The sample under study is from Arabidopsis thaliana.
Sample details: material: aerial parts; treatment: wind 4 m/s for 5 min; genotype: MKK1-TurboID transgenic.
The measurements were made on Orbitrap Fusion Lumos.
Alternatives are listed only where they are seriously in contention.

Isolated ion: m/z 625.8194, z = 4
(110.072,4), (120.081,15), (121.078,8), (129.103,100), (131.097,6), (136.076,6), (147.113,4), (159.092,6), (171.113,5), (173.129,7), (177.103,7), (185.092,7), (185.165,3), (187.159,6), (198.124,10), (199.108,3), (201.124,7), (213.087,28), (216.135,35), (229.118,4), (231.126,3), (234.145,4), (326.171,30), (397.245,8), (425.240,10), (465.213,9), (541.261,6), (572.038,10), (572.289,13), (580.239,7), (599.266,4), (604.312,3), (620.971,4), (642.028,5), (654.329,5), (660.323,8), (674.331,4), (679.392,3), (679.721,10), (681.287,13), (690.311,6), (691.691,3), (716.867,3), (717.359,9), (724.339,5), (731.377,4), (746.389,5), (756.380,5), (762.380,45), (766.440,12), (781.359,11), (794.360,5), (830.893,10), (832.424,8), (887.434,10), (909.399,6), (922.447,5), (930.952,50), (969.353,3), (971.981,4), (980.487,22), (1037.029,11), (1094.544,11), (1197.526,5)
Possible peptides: {"SKPDLVSLVNHLC(cam)KDLTDAC(cam)SK": "99%"}
Mods: carbamidomethylation on C13 and carbamidomethylation on C20 | Chemical formula: C105H178N30O36S2 | Calculated monoisotopic mass: 2499.2461 Da | Error: +0.9 ppm | Bond coverage: 16 of 21 | Order not fixed by the main ion series: S1-K2, H11-L12, C13-K14, D15-L16, A19-C20
Assigned peaks:
imm(H)	110.072
y_1-H2O	129.103
y_1	147.113
int(SL-CO)	173.129
int(PD-CO)	185.092
b_2-H2O	198.124
b_2-NH3	199.108
int(SL)	201.124
int(PD)	213.087
b_2	216.135
int(DL)	229.118
y_2	234.145
int(PDL)	326.171
int(PDLV)	425.240
y_4	465.213
y_20^4+	572.038
y_20^4+ 13C	572.289
y_5	580.239
y_10^2+	599.266
y_16^3+	620.971
y_6	681.287
y_18^3+	691.691
y_12^2+	724.339
b_20^3+	756.380
y_20^3+	762.380
y_13^2+	781.359
y_14^2+	830.893
y_15^2+	887.434
y_8	909.399
y_16-NH3^2+	922.447
y_16^2+	930.952
y_17-NH3^2+	971.981
y_17^2+	980.487
y_18^2+	1037.029
y_19^2+	1094.544
y_10	1197.526